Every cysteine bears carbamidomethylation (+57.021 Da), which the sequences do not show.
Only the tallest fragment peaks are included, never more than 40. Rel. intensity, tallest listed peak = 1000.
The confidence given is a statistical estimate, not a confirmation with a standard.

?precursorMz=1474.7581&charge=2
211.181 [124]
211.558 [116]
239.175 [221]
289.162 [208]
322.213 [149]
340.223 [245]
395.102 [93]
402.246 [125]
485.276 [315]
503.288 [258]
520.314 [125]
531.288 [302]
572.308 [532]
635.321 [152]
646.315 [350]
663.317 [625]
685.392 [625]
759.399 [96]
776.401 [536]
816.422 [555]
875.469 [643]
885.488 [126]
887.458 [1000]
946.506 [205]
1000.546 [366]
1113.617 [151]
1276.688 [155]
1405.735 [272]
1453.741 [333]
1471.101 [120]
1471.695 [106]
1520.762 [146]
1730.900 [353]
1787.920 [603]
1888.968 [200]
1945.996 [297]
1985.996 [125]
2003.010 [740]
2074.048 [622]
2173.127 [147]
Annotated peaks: a2 at 211.181, b2 at 239.175, y2 at 289.162, b3-H2O at 322.213, b3 at 340.223, y3 at 402.246, b4-H2O at 485.276, b4 at 503.288, y4 at 531.288, a5 at 635.321, y5 at 646.315, b5 at 663.317, y6 at 759.399, b6 at 776.401, y7 at 816.422, b7 at 875.469, y8 at 887.458, b8 at 946.506, y9 at 1000.546, y10 at 1113.617, y11 at 1276.688, y12 at 1405.735, y13 at 1520.762, y15 at 1730.900, y16 at 1787.920, y17 at 1888.968, y18 at 1945.996, y19-NH3 at 1985.996, y19 at 2003.010, y20 at 2074.048, y21 at 2173.127
Candidate peptides:
  (+26)-IVTYCLVAGGTGPLDEYLIAGIDEINR 90%
PTMs: an acetaldehyde adduct on the N-terminus | Precursor mass error: +0.5 ppm | Matched intensity: 83% | Bonds covered: 23 of 26 | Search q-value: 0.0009 | Organism: Synechocystis sp. | Order not fixed by the main ion series: I1-V2, P13-L14, N26-R27

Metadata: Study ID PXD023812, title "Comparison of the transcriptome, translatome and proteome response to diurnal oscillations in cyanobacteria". Origin (species): Synechocystis sp. PCC 6803 substr. GT-I. Experimental condition: strain: PCC 6803 substrain GT-I; material: cells; medium: BG-11; setting: turbidostat photobioreactor, artificial day-night light regime, 7% CO2. The proteins had been digested by trypsin. Peptides were fragmented with HCD and the spectra were recorded on Q Exactive HF.